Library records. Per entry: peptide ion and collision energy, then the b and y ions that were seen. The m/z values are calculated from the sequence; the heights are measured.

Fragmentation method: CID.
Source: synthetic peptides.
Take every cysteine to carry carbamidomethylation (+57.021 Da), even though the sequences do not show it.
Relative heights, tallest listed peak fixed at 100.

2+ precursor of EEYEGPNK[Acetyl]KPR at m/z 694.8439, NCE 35
259.0925   6 [b2]
272.1717   26 [y2]
391.2376   5 [y6^2+]
400.2667   16 [y3]
419.7483   43 [y7^2+]
422.1558   5 [b3]
484.2696   11 [y8^2+]
551.1984   6 [b4]
565.8013   81 [y9^2+]
570.3722   9 [y4]
608.2198   1 [b5]
630.3226   17 [y10^2+]
684.4152   3 [y5]
781.4679   36 [y6]
819.3156   1 [b7]
838.4894   100 [y7]
967.5320   23 [y8]
989.4211   7 [b8]
1117.5160   5 [b9]
1130.5953   9 [y9]
1214.5688   2 [b10]

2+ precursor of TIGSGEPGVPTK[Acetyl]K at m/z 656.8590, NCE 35
215.1390   3 [b2]
272.1605   2 [b3]
317.2183   3 [y2]
359.1925   2 [b4]
384.7343   3 [y7^2+]
515.3188   98 [y4]
521.2824   1 [y10^2+]
545.2566   24 [b6]
549.7931   38 [y11^2+]
583.8062   5 [b12^2+]
606.3351   3 [y12^2+]
614.3872   2 [y5]
642.3093   2 [b7]
671.4086   2 [y6]
699.3308   2 [b8]
768.4614   100 [y7]
798.3992   65 [b9]
897.5040   6 [y8]
954.5255   10 [y9]
996.4996   2 [b11]
1041.5575   4 [y10]
1098.5790   29 [y11]
1166.6052   4 [b12]

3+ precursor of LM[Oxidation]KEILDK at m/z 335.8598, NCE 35
147.1128   18 [y1]
259.6358   9 [b4^2+]
262.1397   27 [y2]
316.1778   27 [b5^2+]
373.2263   36 [y6^2+]
375.2238   73 [y3]
430.2333   36 [b7^2+]
446.7440   100 [y7^2+]
488.3079   18 [y4]

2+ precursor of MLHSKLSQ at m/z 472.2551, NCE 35
147.0764   2 [y1]
234.1084   3 [y2]
245.1318   3 [b2]
350.1928   100 [y6^2+]
382.1907   13 [b3]
406.7349   8 [y7^2+]
562.3195   20 [y5]
597.3177   2 [b5]
699.3784   18 [y6]
710.4018   3 [b6]
797.4338   5 [b7]
812.4625   2 [y7]

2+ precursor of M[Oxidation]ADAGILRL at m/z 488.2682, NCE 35
219.0798   26 [b2]
257.6892   1 [y4^2+]
286.2000   1 [y5^2+]
288.2030   22 [y2]
334.1067   26 [b3]
379.2320   3 [y7^2+]
401.2871   44 [y3]
405.1439   28 [b4]
414.7505   7 [y8^2+]
422.7209   100 [b8^2+]
462.1653   6 [b5]
514.3712   10 [y4]
571.3926   54 [y5]
575.2494   18 [b6]
642.4297   40 [y6]
688.3334   9 [b7]
757.4567   49 [y7]
828.4938   4 [y8]
844.4346   7 [b8]

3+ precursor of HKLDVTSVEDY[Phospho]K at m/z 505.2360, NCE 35
147.1128   3 [y1]
195.5749   1 [y2^2+]
247.6397   4 [b4^2+]
266.1612   2 [b2]
297.1739   7 [b5^2+]
317.6096   5 [y4^2+]
347.6978   20 [b6^2+]
367.1439   25 [y5^2+]
379.2452   3 [b3]
390.1425   98 [y2]
391.2138   29 [b7^2+]
410.6599   19 [y6^2+]
440.7480   52 [b8^2+]
461.1837   19 [y7^2+]
494.2722   18 [b4]
562.7828   100 [b10^2+]
568.2314   1 [y9^2+]
593.3406   21 [b5]
634.2120   93 [y4]
684.2976   4 [b11^2+]
694.3882   21 [b6]
733.2804   43 [y5]
781.4203   13 [b7]
820.3124   49 [y6]
880.4887   3 [b8]
921.3601   6 [y7]
1020.4285   1 [y8]

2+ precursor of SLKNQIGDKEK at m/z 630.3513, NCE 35
276.1554   9 [y2]
329.2183   6 [b3]
342.7056   3 [b6^2+]
345.1951   3 [y6^2+]
404.2504   51 [y3]
409.2243   3 [y7^2+]
443.2613   14 [b4]
466.2458   14 [y8^2+]
519.2773   14 [y4]
530.2933   100 [y9^2+]
557.2986   43 [b10^2+]
571.3198   23 [b5]
576.2988   74 [y5]
586.8353   54 [y10^2+]
684.4039   29 [b6]
689.3828   23 [y6]
741.4254   9 [b7]
817.4414   14 [y7]
856.4523   60 [b8]
931.4843   77 [y8]
984.5472   20 [b9]
1059.5793   11 [y9]
1113.5898   17 [b10]

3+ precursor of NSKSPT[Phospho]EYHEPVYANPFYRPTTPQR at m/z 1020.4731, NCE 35
330.1772   6 [b3]
400.2303   5 [y3]
412.6629   2 [b7^2+]
417.2092   13 [b4]
428.2434   3 [y7^2+]
501.2780   3 [y4]
509.7751   2 [y8^2+]
514.2620   11 [b5]
562.7241   2 [b9^2+]
583.3093   2 [y9^2+]
602.3256   2 [y5]
631.8356   18 [y10^2+]
688.8571   8 [y11^2+]
695.2760   5 [b6]
699.3784   18 [y6]
724.3757   10 [y12^2+]
725.3060   5 [b12^2+]
805.9073   16 [y13^2+]
806.8376   3 [b13^2+]
824.3186   6 [b7]
842.3561   5 [b14^2+]
855.4796   16 [y7]
899.3776   10 [b15^2+]
903.9680   82 [y15^2+]
947.9040   11 [b16^2+]
968.4892   24 [y16^2+]
987.3819   19 [b8]
1037.0187   42 [y17^2+]
1118.5503   53 [y18^2+]
1165.6113   3 [y9]
1181.0204   2 [b19^2+]
1183.0717   37 [y19^2+]
1229.5469   3 [b20^2+]
1253.4834   13 [b10]
1262.6641   3 [y10]
1273.5786   100 [y20^2+]
1280.0707   11 [b21^2+]
1322.1050   53 [y21^2+]
1365.6211   21 [y22^2+]
1379.1208   2 [b23^2+]
1443.1501   2 [b24^2+]
1447.7440   2 [y12]
1449.6046   3 [b12]
1610.8074   10 [y13]
1612.6680   2 [b13]
1683.7051   2 [b14]
1797.7479   3 [b15]
1806.9286   2 [y15]
1894.8008   3 [b16]

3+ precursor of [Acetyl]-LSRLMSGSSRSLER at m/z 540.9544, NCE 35
175.1190   15 [y1]
209.1264   1 [y3^2+]
304.1616   2 [y2]
322.1834   3 [b5^2+]
330.6930   1 [y5^2+]
365.6995   2 [b6^2+]
374.2090   2 [y6^2+]
399.2350   8 [b3]
417.2456   5 [y3]
417.7250   2 [y7^2+]
437.7262   3 [b8^2+]
446.2358   3 [y8^2+]
481.2422   2 [b9^2+]
489.7518   15 [y9^2+]
504.2776   20 [y4]
512.3191   12 [b4]
555.2720   10 [y10^2+]
559.2928   10 [b10^2+]
602.8088   9 [b11^2+]
611.8141   38 [y11^2+]
643.3596   15 [b5]
659.3508   15 [b12^2+]
660.3787   4 [y5]
689.8646   2 [y12^2+]
723.8721   100 [b13^2+]
730.3916   12 [b6]
733.3806   28 [y13^2+]
787.4131   7 [b7]
874.4451   7 [b8]
961.4772   5 [b9]
978.4963   1 [y9]

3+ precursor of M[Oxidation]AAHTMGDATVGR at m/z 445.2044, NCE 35
175.1190   11 [y1]
214.0916   3 [b4^2+]
216.6319   9 [y4^2+]
219.0798   6 [b2]
232.1404   37 [y2]
252.1505   6 [y5^2+]
264.6154   6 [b5^2+]
309.6639   6 [y6^2+]
330.1356   20 [b6^2+]
331.2088   71 [y3]
338.1747   11 [y7^2+]
358.6464   14 [b7^2+]
416.1598   80 [b8^2+]
427.1758   89 [b4]
432.2565   100 [y4]
454.2187   6 [y9^2+]
502.2022   29 [b10^2+]
503.2936   37 [y5]
522.7482   3 [y10^2+]
528.2235   11 [b5]
551.7365   11 [b11^2+]
558.2667   23 [y11^2+]
580.2472   9 [b12^2+]
593.7853   17 [y12^2+]
618.3206   9 [y6]
659.2640   9 [b6]
675.3420   34 [y7]
716.2855   9 [b7]
831.3124   14 [b8]
902.3495   9 [b9]

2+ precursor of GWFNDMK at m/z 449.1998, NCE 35
147.1128   1 [y1]
244.1080   46 [b2]
278.1533   8 [y2]
391.1765   6 [b3]
393.1802   2 [y3]
420.6891   2 [y6^2+]
507.2231   12 [y4]
620.2463   7 [b5]
654.2916   100 [y5]
751.2868   2 [b6]

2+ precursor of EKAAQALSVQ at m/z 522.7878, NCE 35
147.0764   4 [y1]
246.1448   23 [y2]
258.1448   6 [b2]
300.1610   5 [b6^2+]
329.1819   5 [b3]
333.1768   81 [y3]
356.7030   2 [b7^2+]
400.2191   11 [b4]
446.2609   42 [y4]
449.7533   30 [b9^2+]
458.2665   25 [y9^2+]
517.2980   6 [y5]
528.2776   3 [b5]
599.3148   18 [b6]
645.3566   22 [y6]
712.3988   95 [b7]
716.3937   5 [y7]
787.4308   19 [y8]
799.4308   23 [b8]
898.4993   100 [b9]
915.5258   4 [y9]